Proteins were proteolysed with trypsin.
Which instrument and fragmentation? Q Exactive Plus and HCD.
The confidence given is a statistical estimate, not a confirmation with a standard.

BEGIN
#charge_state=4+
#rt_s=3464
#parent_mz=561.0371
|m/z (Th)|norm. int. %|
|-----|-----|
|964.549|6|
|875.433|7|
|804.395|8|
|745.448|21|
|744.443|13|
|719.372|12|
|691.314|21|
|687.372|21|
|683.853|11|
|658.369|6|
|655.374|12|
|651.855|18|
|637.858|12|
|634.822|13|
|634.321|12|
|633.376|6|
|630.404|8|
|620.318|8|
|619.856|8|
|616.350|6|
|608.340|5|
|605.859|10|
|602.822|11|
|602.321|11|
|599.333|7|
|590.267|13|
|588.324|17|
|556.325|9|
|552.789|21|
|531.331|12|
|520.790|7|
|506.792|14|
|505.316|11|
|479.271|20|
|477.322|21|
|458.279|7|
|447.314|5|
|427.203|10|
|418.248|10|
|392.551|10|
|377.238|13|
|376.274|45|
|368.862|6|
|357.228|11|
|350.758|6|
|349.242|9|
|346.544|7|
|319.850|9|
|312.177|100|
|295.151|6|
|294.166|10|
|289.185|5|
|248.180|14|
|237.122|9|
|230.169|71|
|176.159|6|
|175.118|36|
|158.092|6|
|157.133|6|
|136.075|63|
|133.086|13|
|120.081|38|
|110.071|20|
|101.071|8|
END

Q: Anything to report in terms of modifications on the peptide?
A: Yes, it bears a TMT 6/10/11-plex tag on the N-terminus, oxidation on M6 and oxidation on M7.

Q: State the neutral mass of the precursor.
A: First m/z − 1.00728, then × 4: 2240.119 Da.

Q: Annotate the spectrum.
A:
| m/z | ion |
|---|---|
| 110.071 | imm(H) |
| 136.075 | imm(Y) |
| 158.092 | y_1-NH3 |
| 175.118 | y_1 |
| 230.169 | tag ion |
| 294.166 | y_2-H2O |
| 295.151 | y_2-NH3 |
| 312.177 | y_2 |
| 357.228 | b_4^2+ |
| 427.203 | y_3 |
| 458.279 | b_2 |
| 479.271 | b_6^2+ |
| 552.789 | b_7^2+ |
| 590.267 | y_4 |
| 634.321 | b_8^2+ |
| 634.822 | b_8^2+ isotope |
| 683.853 | b_9^2+ |
| 691.314 | y_5 |
| 719.372 | b_10^2+ |
| 804.395 | y_6 |
| 875.433 | y_7 |

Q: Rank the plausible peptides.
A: [+229.1629]-VEVRPM[+15.9949]M[+15.9949]YVALTYDHR
Confidence in the match: confident, 99%

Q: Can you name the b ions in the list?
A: b2, b4, b6, b7, b8, b9 and b10.

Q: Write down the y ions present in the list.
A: y1, y2, y3, y4, y5, y6 and y7.